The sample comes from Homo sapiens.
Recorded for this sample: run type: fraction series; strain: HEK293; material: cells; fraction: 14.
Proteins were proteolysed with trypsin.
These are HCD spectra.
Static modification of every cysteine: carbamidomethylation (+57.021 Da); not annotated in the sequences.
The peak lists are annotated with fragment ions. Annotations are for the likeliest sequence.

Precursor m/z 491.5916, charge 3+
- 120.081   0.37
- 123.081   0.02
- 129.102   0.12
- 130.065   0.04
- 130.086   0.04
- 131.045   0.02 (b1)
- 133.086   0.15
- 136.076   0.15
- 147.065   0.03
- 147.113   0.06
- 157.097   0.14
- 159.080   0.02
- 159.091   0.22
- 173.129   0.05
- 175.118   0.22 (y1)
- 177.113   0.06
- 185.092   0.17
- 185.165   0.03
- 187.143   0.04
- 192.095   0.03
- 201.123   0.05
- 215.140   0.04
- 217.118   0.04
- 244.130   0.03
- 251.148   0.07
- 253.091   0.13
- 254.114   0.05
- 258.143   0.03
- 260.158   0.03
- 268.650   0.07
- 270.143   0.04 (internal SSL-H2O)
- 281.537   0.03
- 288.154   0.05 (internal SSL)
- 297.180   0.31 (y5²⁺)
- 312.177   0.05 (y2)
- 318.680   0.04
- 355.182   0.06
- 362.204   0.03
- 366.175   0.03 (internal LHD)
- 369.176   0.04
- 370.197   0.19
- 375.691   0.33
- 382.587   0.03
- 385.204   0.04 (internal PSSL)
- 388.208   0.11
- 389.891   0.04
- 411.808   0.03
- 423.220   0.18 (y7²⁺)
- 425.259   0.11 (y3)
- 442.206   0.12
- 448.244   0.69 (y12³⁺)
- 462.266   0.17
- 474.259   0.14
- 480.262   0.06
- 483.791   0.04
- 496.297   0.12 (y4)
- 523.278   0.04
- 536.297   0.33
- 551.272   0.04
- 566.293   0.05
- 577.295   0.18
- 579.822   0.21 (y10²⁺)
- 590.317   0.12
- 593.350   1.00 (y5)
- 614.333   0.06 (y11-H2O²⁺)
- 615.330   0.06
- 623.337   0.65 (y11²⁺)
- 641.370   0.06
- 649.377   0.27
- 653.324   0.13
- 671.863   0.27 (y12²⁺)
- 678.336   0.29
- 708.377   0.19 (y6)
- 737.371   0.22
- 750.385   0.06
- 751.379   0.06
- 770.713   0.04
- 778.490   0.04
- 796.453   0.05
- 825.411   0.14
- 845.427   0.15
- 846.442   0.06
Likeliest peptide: [Carbamyl]-SPSSLLHDPALHR (confident, 99%)
Modifications: carbamylation on the N-terminus; Chemical formula: C63H101N21O20; Theoretical neutral mass: 1471.7532 Da; Precursor error: -0.1 ppm; Intensity explained: 41%; Cleavages seen: 10 of 12; Source protein: DNA polymerase epsilon catalytic subunit A (POLE, Q07864)